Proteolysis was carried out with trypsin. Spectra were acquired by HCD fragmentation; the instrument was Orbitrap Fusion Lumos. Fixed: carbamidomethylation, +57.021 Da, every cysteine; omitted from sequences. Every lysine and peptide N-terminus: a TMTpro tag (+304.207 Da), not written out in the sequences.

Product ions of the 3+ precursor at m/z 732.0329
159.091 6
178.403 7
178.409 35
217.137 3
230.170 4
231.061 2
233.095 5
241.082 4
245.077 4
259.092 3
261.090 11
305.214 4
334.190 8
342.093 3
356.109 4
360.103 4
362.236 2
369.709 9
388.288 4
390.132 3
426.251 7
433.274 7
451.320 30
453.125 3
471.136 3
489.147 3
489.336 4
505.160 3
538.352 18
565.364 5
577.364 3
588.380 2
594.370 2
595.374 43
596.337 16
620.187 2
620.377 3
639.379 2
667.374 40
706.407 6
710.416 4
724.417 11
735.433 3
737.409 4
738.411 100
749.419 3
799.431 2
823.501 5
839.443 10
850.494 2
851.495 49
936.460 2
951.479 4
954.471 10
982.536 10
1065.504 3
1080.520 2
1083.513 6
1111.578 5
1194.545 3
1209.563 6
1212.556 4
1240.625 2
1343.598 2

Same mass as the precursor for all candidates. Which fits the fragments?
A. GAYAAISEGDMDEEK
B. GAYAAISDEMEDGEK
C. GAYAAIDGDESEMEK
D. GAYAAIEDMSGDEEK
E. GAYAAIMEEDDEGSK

E

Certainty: confident
Peak assignments: 451.320 y1, 538.352 y2, 595.374 y3, 724.417 y4, 839.443 y5, 954.471 y6, 1083.513 y7, 1212.556 y8, 1343.598 y9, 362.236 b1, 433.274 b2, 596.337 b3, 667.374 b4, 738.411 b5, 851.495 b6, 982.536 b7, 1111.578 b8, 1240.625 b9, 577.364 y3-H2O, 706.407 y4-H2O, 936.460 y6-H2O, 1065.504 y7-H2O, 1194.545 y8-H2O, 639.379 a4, 710.416 a5, 823.501 a6, 231.061 int(DD), 233.095 int(ME-CO), 241.082 int(EE-H2O), 245.077 int(ED), 259.092 int(EE), 261.090 int(ME), 342.093 int(EDD-H2O), 360.103 int(EDD), 390.132 int(MEE), 489.147 int(EEDD), 505.160 int(MEED), 305.214 whole tag